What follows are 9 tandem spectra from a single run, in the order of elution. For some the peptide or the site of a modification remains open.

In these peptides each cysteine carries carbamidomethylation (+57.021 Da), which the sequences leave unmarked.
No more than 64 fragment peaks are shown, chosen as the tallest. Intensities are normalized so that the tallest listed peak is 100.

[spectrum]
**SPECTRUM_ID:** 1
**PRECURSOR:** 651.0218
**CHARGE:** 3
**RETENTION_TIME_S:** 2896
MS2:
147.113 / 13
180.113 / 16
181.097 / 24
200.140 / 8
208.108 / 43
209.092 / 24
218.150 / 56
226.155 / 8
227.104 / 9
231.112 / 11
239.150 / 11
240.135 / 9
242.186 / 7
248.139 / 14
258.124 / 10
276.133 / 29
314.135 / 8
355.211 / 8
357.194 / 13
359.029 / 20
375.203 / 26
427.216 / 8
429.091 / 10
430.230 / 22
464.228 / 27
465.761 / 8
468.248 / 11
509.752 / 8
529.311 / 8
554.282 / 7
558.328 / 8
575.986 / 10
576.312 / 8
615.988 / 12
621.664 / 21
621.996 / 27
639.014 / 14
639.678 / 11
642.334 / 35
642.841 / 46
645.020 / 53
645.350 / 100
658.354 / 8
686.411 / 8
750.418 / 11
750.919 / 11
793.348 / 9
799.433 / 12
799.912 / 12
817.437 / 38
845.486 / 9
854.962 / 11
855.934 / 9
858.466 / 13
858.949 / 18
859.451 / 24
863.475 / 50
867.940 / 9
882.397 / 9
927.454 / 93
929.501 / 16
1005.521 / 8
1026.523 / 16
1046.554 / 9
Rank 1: QPPESLKLEAGDKKPDAK (high, 99%)
Elemental formula: C85H143N23O29 | Species: Homo sapiens
Fragment annotation:
mz,ion
645.350,parent-NH3 3+
218.150,y2
645.020,parent-H2O 3+
863.475,y16 2+
208.108,b2-H2O
209.092,b2-NH3
859.451,b16-NH3 2+ M+1
430.230,y4
858.949,b16-NH3 2+
929.501,y9
858.466,y8
147.113,y1
750.919,y14 2+ M+1
750.418,y14 2+
854.962,y16-NH3 2+
575.986,y16 3+
558.328,y5
200.140,y2-H2O
314.135,int. PES
1005.521,b9-NH3
427.216,int. PESL
686.411,y6

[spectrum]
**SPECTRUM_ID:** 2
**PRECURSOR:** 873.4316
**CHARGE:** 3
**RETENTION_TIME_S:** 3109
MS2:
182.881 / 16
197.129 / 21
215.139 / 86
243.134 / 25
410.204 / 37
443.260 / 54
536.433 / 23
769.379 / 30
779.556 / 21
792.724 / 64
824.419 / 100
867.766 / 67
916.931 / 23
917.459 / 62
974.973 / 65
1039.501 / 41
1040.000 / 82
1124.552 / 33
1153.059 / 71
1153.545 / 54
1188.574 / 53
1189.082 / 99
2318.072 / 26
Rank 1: ELAGGLEDGEPQQKRAHTEEPQAK (fairly high, 90%)
Elemental formula: C109H176N34O41 | Species: Homo sapiens
Fragment annotation:
mz,ion
824.419,y14 2+
1189.082,y22 2+ M+1
215.139,a2
1040.000,y18 2+ M+1
1153.059,y21 2+
867.766,parent-NH3 3+
974.973,y17 2+
792.724,y22 3+
917.459,y16 2+
443.260,y4
1188.574,y22 2+
1039.501,y18 2+
410.204,b5-H2O
1124.552,y20 2+
243.134,b2

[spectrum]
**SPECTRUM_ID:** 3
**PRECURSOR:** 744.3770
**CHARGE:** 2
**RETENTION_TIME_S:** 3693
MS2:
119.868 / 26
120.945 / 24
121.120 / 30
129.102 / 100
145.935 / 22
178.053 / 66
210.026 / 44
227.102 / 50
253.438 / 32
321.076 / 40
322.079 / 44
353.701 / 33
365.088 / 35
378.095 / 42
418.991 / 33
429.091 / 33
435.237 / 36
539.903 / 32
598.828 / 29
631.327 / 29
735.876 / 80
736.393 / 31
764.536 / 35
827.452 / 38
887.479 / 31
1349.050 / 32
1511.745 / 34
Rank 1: KGEGDGGQKQVEQK (low, 60%)
Fragment annotation:
mz,ion
129.102,y1-H2O
735.876,parent-NH3 2+
435.237,y7-H2O 2+
887.479,y7

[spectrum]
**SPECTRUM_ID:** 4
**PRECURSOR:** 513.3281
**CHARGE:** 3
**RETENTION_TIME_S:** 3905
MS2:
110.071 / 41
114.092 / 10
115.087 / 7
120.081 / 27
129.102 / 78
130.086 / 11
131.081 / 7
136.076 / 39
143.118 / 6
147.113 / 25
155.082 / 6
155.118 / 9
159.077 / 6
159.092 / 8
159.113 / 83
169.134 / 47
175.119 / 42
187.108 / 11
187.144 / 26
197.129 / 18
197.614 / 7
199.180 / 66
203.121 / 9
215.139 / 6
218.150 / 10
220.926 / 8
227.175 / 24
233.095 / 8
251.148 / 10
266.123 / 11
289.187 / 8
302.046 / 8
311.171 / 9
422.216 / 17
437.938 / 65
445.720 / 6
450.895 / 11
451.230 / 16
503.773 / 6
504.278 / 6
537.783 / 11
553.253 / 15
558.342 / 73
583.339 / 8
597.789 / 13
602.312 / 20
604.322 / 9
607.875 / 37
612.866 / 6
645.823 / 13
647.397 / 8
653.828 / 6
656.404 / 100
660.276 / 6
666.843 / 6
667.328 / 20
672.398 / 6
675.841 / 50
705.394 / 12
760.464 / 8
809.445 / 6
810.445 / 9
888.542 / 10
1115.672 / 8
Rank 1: ILPVGGIKEKTIAAK (high, 99%)
Elemental formula: C71H128N18O19 | Species: Homo sapiens
Fragment annotation:
mz,ion
656.404,y13 2+
129.102,y1-H2O
558.342,y11 2+
199.180,a2
437.938,y13 3+
607.875,y12 2+
147.113,y1
227.175,b2
130.086,y1-NH3
218.150,y2
888.542,y8
311.171,int. PVGG
647.397,y13-H2O 2+
289.187,y3
1115.672,y11

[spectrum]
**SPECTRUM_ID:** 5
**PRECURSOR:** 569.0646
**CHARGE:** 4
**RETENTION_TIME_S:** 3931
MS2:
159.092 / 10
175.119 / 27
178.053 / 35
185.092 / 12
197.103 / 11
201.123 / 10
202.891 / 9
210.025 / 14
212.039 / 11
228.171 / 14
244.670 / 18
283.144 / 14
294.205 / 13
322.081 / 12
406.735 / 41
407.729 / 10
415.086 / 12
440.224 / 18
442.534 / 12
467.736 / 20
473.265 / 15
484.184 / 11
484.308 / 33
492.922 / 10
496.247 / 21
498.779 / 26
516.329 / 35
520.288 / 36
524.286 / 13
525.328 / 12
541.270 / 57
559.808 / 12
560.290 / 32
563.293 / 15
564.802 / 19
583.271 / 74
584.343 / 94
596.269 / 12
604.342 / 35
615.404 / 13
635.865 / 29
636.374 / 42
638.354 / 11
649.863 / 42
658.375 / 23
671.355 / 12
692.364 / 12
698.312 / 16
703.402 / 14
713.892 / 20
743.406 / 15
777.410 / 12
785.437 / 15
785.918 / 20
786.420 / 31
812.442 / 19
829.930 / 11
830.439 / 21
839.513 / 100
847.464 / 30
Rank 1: VRIFVPARNNMQSGVNNTKK (fairly high, 90%)
Elemental formula: C97H165N33O28S
Fragment annotation:
mz,ion
584.343,b10 2+
649.863,b11 2+
516.329,b4
604.342,y5
786.420,b14 2+ M+1
847.464,y8
830.439,y8-NH3
785.918,b14 2+
713.892,b12 2+
564.802,parent-NH3 4+
743.406,y7-NH3
615.404,b5
524.286,b14 3+
777.410,b14-NH3 2+
829.930,y15 2+

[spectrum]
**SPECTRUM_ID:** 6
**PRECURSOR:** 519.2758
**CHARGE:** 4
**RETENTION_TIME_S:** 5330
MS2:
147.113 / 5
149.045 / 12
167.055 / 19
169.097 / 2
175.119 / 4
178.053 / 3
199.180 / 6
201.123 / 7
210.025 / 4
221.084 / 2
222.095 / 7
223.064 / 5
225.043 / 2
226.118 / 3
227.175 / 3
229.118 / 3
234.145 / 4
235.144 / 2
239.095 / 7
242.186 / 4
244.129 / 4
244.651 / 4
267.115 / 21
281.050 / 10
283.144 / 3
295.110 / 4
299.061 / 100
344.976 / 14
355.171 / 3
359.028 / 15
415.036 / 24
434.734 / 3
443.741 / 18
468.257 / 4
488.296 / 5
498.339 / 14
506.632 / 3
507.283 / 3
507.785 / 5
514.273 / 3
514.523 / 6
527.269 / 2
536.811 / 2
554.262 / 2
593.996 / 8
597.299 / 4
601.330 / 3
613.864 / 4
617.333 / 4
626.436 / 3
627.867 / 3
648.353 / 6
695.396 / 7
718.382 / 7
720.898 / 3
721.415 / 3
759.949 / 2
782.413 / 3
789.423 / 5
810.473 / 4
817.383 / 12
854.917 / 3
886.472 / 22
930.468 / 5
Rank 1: MYFDKYVLKPATEGKQR (high, 99%)
Elemental formula: C95H148N24O26S
Fragment annotation:
mz,ion
886.472,y8
267.115,a2
443.741,y8 2+
593.996,y15 3+
695.396,y12 2+
718.382,y6
648.353,y16 3+
488.296,y4
507.785,y9 2+
789.423,y7
175.119,y1
613.864,y11 2+
295.110,b2
617.333,y5
244.651,y4 2+
506.632,y13 3+
434.734,y8-H2O 2+
554.262,int. YFDK

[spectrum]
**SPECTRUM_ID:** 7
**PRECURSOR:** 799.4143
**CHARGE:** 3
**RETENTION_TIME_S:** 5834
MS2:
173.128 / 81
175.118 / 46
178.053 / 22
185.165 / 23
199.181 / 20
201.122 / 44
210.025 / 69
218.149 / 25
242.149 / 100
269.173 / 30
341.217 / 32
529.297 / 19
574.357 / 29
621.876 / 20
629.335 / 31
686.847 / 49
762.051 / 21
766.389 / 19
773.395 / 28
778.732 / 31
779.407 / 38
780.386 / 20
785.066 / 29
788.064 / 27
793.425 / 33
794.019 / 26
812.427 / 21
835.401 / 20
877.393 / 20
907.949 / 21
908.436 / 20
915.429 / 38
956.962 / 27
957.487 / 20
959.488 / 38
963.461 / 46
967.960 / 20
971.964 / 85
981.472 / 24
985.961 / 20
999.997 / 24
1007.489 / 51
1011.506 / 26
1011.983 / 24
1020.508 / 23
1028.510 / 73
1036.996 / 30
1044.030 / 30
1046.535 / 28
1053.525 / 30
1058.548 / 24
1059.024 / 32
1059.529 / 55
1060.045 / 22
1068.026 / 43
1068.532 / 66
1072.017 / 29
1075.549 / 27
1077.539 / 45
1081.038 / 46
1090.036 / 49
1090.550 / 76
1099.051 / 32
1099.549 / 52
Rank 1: IQVLQQQADDAEERAERLQR (fairly high, 90%)
Elemental formula: C98H166N34O36
Fragment annotation:
mz,ion
242.149,b2
971.964,y16 2+
1028.510,y17 2+
686.847,y11 2+
175.118,y1
963.461,y16-NH3 2+
341.217,b3
629.335,y10 2+
907.949,y15 2+
835.401,y14-NH3 2+
529.297,y8 2+

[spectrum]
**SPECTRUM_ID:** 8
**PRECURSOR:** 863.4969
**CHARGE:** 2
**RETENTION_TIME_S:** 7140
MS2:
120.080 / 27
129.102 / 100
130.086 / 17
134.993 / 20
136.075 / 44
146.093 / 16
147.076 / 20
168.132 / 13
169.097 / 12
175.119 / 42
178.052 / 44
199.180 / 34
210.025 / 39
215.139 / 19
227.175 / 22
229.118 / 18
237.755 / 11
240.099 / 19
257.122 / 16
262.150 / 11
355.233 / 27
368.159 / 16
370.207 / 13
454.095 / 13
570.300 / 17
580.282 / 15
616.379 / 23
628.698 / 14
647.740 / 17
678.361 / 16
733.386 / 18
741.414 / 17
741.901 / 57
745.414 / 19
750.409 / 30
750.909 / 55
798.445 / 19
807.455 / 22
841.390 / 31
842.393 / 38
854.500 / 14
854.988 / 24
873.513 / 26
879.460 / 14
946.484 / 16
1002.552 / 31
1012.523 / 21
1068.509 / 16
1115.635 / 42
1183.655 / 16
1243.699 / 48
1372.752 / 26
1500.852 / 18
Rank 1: LIQQQLEKELNTLR (high, 99%)
Elemental formula: C75H132N22O24
Fragment annotation:
mz,ion
741.901,y12-NH3 2+
750.909,y12 2+ M+1
1243.699,y10
175.119,y1
1115.635,y9
199.180,a2
1002.552,y8
750.409,y12 2+
355.233,b3
873.513,y7
854.988,parent-NH3 2+
616.379,y5
227.175,b2
798.445,y13-NH3 2+
745.414,y6
741.414,y12-H2O 2+
854.500,parent-H2O 2+
370.207,int. IQQ

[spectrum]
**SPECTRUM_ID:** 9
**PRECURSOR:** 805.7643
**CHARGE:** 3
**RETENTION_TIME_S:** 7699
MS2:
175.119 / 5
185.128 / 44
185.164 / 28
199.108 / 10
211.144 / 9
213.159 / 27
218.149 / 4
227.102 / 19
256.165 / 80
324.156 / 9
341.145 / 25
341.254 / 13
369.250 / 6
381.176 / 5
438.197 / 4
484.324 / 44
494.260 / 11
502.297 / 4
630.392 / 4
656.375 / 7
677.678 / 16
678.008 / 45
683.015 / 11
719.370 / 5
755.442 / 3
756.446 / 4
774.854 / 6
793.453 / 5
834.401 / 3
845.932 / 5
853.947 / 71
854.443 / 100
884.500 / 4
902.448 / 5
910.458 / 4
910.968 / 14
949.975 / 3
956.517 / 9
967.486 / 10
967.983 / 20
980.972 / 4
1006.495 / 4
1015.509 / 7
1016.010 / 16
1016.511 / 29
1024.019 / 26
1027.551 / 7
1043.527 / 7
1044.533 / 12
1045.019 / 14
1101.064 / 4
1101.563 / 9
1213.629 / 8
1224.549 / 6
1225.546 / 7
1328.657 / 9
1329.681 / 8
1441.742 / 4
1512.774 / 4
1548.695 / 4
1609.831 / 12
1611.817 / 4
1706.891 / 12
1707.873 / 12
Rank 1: LAALPENPPAIDWAYYKANVAK (high, 99%)
Elemental formula: C114H171N27O31 | Species: Homo sapiens
Fragment annotation:
mz,ion
854.443,y15 2+ M+1
256.165,b3
853.947,y15 2+
185.128,b2
1016.511,y18-NH3 2+ M+2
1024.019,y18 2+
341.145,int. PEN
1016.010,y18-NH3 2+ M+1
910.968,y16 2+
341.254,a4
1706.891,y15
1609.831,y14
494.260,int. PPAID
1328.657,y11
956.517,y8
1213.629,y10
1015.509,y18-NH3 2+
1027.551,y9
369.250,b4
793.453,y7
902.448,y16-NH3 2+
1441.742,y12
1512.774,y13
218.149,y2
630.392,y6
502.297,y5
438.197,int. PENP

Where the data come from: The study's record names Homo sapiens and Mus musculus. The sample was digested using trypsin. The instrument used was Q Exactive.